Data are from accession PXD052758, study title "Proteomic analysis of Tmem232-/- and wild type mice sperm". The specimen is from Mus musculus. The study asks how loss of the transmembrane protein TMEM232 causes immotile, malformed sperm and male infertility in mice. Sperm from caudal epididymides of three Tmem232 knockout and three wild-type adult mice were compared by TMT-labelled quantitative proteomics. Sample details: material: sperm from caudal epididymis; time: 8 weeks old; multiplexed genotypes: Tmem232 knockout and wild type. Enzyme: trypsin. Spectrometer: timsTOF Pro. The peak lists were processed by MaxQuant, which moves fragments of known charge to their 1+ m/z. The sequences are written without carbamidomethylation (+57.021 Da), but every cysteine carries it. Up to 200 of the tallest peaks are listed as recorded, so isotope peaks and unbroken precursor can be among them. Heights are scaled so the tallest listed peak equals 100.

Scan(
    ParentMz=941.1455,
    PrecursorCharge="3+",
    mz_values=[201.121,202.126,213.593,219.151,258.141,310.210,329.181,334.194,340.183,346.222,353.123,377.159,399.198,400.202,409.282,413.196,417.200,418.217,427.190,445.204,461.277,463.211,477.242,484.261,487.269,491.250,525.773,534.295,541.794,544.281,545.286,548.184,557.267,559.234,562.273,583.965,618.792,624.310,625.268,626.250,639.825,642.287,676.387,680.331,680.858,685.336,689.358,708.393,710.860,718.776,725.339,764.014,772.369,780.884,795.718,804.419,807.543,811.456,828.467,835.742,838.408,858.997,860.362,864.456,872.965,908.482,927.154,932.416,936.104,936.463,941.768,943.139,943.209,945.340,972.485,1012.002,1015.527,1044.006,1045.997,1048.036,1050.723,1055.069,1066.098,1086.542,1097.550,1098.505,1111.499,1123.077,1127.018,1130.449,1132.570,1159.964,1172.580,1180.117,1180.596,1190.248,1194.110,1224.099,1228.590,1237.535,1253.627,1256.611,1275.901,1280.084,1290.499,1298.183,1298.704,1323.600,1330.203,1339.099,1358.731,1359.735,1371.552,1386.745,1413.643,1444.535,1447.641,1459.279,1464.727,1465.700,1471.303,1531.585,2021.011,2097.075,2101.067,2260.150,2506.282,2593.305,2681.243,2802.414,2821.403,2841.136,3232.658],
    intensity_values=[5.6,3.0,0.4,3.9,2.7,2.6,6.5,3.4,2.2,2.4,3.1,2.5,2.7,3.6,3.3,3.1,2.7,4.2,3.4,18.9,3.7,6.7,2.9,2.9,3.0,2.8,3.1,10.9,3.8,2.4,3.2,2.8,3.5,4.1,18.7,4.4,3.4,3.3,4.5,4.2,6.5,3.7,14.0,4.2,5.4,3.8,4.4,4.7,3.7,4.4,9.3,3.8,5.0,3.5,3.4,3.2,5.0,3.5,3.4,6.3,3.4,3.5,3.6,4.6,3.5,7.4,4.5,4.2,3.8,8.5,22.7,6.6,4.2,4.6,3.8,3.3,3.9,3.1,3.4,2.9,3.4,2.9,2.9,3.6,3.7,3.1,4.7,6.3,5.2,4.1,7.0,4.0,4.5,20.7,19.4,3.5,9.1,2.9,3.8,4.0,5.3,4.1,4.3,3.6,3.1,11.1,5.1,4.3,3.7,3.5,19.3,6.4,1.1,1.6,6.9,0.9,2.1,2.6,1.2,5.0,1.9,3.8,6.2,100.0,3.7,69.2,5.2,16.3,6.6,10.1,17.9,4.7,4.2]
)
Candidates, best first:
#1 EVSFVYPCRPEVPVLQNMSLSIEK (prob. 90%)
Mods: only the fixed ones | Formula: C126H201N31O38S2 | Share of listed intensity explained: 40% | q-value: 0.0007 | Protein match: ATP-binding cassette sub-family B member 5 (Abcb5, B5X0E4) | Residues: 1020-1043 | Taxon: Mus musculus | Order taken from the database: E1-V2, P7-V12, V14-M18, S19-K24
Annotation: 201.121 is a2, 258.141 is y2-H2O, 310.210 is int(PVL), 409.282 is int(VPVL), 445.204 is b4-H2O, 463.211 is b4, 544.281 is b5-H2O, 676.387 is y6, 725.339 is b6, 772.369 is b13-NH3^2+, 780.884 is b13^2+, 1180.117 is y20^2+, 1253.627 is y21^2+, 1358.731 is y12, 1359.735 is y12 13C, 2097.075 is y18, 2260.150 is y19, 2506.282 is y21, 2593.305 is y22, 2821.403 is p